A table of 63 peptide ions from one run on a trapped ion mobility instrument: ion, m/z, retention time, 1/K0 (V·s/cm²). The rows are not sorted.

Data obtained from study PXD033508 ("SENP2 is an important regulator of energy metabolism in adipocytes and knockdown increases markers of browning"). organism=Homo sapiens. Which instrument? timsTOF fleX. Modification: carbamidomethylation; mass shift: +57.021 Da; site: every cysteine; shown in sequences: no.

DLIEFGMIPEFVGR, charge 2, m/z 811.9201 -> 1/K0 1.026, RT 79.3 min
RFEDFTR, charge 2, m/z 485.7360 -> 1/K0 0.819, RT 10.2 min
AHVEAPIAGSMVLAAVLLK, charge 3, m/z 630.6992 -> 1/K0 0.964, RT 78.2 min
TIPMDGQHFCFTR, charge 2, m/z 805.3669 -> 1/K0 1.029, RT 32.6 min
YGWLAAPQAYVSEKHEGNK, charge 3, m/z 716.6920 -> 1/K0 0.902, RT 32.7 min
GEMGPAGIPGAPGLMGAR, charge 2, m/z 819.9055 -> 1/K0 1.030, RT 42.5 min
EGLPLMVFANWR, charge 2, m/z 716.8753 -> 1/K0 0.954, RT 79.3 min
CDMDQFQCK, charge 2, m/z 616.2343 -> 1/K0 0.856, RT 10.5 min
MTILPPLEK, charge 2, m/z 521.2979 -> 1/K0 0.837, RT 39.5 min
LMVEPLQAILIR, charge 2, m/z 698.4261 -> 1/K0 0.965, RT 72.4 min
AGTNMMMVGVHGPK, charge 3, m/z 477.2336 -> 1/K0 0.792, RT 19.6 min
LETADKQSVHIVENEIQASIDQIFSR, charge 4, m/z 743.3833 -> 1/K0 0.849, RT 79.2 min
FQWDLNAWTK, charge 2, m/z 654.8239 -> 1/K0 0.892, RT 60.3 min
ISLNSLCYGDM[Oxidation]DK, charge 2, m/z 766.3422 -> 1/K0 0.995, RT 33.1 min
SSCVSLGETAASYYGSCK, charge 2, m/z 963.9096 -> 1/K0 1.123, RT 32.3 min
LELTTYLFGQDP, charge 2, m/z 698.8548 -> 1/K0 0.950, RT 74.5 min
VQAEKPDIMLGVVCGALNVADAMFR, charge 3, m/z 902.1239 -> 1/K0 1.013, RT 80.4 min
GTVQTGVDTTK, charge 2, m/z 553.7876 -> 1/K0 0.842, RT 4.8 min
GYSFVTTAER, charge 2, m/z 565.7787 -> 1/K0 0.861, RT 22.0 min
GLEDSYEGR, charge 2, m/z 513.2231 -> 1/K0 0.818, RT 7.6 min
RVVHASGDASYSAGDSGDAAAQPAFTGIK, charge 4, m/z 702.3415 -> 1/K0 0.930, RT 18.6 min
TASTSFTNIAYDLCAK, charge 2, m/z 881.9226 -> 1/K0 1.087, RT 49.7 min
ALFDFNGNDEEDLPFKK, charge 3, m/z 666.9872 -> 1/K0 0.872, RT 52.0 min
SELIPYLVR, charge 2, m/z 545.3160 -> 1/K0 0.854, RT 48.2 min
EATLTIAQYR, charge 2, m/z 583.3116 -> 1/K0 0.881, RT 25.8 min
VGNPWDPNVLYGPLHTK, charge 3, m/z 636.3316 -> 1/K0 0.904, RT 49.2 min
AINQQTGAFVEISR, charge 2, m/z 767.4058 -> 1/K0 0.988, RT 28.6 min
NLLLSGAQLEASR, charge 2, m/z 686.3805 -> 1/K0 0.946, RT 38.8 min
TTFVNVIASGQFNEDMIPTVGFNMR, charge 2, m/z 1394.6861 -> 1/K0 1.323, RT 78.9 min
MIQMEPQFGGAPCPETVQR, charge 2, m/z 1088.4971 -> 1/K0 1.164, RT 37.9 min
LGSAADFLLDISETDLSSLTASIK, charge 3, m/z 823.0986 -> 1/K0 1.010, RT 80.7 min
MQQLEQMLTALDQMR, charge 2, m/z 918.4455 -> 1/K0 1.084, RT 78.6 min
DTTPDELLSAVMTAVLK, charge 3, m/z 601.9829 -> 1/K0 0.882, RT 81.3 min
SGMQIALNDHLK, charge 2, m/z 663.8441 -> 1/K0 0.949, RT 24.5 min
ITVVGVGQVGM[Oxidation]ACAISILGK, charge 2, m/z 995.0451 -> 1/K0 1.149, RT 61.2 min
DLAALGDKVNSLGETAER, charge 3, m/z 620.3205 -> 1/K0 0.829, RT 37.7 min
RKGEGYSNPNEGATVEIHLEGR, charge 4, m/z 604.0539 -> 1/K0 0.869, RT 16.0 min
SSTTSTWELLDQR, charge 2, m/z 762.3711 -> 1/K0 0.995, RT 42.0 min
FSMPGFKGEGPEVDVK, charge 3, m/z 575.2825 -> 1/K0 0.792, RT 38.1 min
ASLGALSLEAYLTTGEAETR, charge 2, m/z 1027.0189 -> 1/K0 1.140, RT 68.0 min
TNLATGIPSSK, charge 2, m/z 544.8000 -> 1/K0 0.843, RT 10.6 min
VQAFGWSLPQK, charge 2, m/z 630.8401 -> 1/K0 0.901, RT 46.3 min
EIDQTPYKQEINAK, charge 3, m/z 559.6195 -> 1/K0 0.805, RT 10.1 min
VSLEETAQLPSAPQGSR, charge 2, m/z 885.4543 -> 1/K0 1.069, RT 27.3 min
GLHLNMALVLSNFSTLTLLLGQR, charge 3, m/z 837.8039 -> 1/K0 0.991, RT 80.5 min
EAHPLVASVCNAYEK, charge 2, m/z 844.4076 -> 1/K0 1.049, RT 18.7 min
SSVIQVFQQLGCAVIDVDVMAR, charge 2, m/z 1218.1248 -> 1/K0 1.271, RT 80.8 min
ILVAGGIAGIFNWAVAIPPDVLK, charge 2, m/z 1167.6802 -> 1/K0 1.271, RT 80.6 min
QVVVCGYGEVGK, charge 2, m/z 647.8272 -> 1/K0 0.913, RT 17.9 min
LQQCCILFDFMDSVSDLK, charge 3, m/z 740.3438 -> 1/K0 0.951, RT 80.0 min
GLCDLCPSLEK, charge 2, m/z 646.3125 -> 1/K0 0.910, RT 31.3 min
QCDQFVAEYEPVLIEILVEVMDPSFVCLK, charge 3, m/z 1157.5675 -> 1/K0 1.109, RT 82.2 min
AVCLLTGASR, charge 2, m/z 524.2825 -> 1/K0 0.816, RT 19.5 min
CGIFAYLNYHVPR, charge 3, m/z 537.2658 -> 1/K0 0.840, RT 54.1 min
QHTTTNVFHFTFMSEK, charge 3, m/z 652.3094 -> 1/K0 0.825, RT 41.4 min
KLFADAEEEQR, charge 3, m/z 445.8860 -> 1/K0 0.735, RT 8.2 min
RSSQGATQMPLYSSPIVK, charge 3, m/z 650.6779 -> 1/K0 0.846, RT 27.5 min
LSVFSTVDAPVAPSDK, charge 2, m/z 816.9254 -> 1/K0 1.030, RT 40.2 min
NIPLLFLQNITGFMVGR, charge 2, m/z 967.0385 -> 1/K0 1.162, RT 80.8 min
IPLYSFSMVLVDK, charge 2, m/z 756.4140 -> 1/K0 1.013, RT 71.3 min
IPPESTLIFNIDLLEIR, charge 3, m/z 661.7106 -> 1/K0 0.885, RT 79.9 min
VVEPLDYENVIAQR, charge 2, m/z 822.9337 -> 1/K0 1.032, RT 45.1 min
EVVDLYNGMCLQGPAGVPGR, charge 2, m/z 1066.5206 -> 1/K0 1.163, RT 49.0 min